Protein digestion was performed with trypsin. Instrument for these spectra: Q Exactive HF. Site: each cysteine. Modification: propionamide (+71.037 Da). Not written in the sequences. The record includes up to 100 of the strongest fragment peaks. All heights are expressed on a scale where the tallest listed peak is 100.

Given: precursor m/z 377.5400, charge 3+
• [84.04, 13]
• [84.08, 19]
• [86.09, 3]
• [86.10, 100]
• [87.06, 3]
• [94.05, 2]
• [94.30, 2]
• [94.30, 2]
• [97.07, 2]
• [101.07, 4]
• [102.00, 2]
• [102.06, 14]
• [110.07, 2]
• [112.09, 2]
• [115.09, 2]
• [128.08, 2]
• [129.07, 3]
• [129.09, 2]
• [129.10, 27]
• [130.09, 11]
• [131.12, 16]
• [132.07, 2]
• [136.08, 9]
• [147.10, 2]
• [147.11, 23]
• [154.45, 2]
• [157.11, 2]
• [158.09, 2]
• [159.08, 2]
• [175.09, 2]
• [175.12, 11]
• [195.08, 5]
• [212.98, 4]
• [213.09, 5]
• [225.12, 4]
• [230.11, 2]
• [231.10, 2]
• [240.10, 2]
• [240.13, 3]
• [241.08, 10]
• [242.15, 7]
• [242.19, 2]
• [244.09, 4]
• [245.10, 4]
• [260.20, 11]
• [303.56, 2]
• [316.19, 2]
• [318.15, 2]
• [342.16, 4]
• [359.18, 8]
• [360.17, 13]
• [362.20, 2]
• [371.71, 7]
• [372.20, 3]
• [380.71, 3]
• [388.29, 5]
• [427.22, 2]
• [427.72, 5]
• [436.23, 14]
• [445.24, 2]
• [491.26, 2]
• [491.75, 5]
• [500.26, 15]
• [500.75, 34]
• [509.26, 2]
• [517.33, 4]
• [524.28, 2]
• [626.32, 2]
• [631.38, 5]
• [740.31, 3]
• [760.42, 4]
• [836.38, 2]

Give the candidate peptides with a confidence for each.
LQEENEKLK [high, 99%]

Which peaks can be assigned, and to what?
{"imm. L/I": 86.10, "y8-NH3²⁺": 500.75, "y1-H2O": 129.10, "y1": 147.11, "imm. K-NH3": 84.08, "y8-H2O²⁺": 500.26, "y7-H2O²⁺": 436.23, "imm. E": 102.06, "imm. E-H2O": 84.04, "y1-NH3": 130.09, "y2": 260.20, "y6-H2O²⁺": 371.71, "b2": 242.15, "y5": 631.38, "y3": 388.29, "y4": 517.33, "imm. Q": 101.07, "y6": 760.42, "internal EN": 244.09, "b2-NH3": 225.12, "y6²⁺": 380.71, "imm. N": 87.06, "y6-NH3²⁺": 372.20, "y8²⁺": 509.26, "y5²⁺": 316.19, "y7²⁺": 445.24, "y2-H2O": 242.19}